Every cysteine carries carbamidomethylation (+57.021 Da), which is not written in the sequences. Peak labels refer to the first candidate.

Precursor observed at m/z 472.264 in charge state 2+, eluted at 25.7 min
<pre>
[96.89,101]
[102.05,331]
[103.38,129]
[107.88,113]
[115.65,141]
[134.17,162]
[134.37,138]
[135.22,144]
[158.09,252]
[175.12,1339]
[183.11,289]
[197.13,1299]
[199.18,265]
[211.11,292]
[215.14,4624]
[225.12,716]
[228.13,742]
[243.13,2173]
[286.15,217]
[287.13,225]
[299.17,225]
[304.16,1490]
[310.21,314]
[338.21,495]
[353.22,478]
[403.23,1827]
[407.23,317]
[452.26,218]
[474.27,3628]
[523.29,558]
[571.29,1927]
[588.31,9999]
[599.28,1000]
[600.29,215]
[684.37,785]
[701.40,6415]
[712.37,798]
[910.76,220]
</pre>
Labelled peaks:
m/z 175.12: y1
m/z 304.16: y2
m/z 403.23: y3
m/z 474.27: y4
m/z 588.31: y5
m/z 701.40: y6
m/z 243.13: b2
m/z 158.09: y1-NH3
m/z 286.15: y2-H2O
m/z 287.13: y2-NH3
m/z 571.29: y5-NH3
m/z 684.37: y6-NH3
m/z 225.12: b2-H2O
m/z 338.21: b3-H2O
m/z 452.26: b4-H2O
m/z 523.29: b5-H2O
m/z 102.05: a1
m/z 215.14: a2
m/z 228.13: internal IN
m/z 299.17: internal INA
Peptide: ELINAVER
Est. probability: 0.99
Modified residues: none; Calculated mass: 942.5134 Da; Matched intensity: 86%; Bond coverage: 6 of 7; Species: Ferrimicrobium acidiphilum; Neutral mass: 942.513 Da; Residues whose order the peaks leave open: E1-L2

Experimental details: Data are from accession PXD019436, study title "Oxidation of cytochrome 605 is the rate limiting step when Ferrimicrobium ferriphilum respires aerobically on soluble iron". This one is from Ferrimicrobium acidiphilum DSM 19497. The study asks which respiratory proteins let the acidophilic actinobacterium Ferrimicrobium acidiphilum oxidise extracellular ferrous iron, combining in situ absorbance kinetics on intact cells with genomic and proteomic analysis. For the proteome, a single cell pellet was digested and fractionated offline into 12 fractions, each analysed by LC-MS/MS. Recorded for this sample: strain: DSM 19497; material: cells. Proteins were subjected to digestion with trypsin. Tandem mass spectra were obtained on Orbitrap Fusion by means of HCD fragmentation.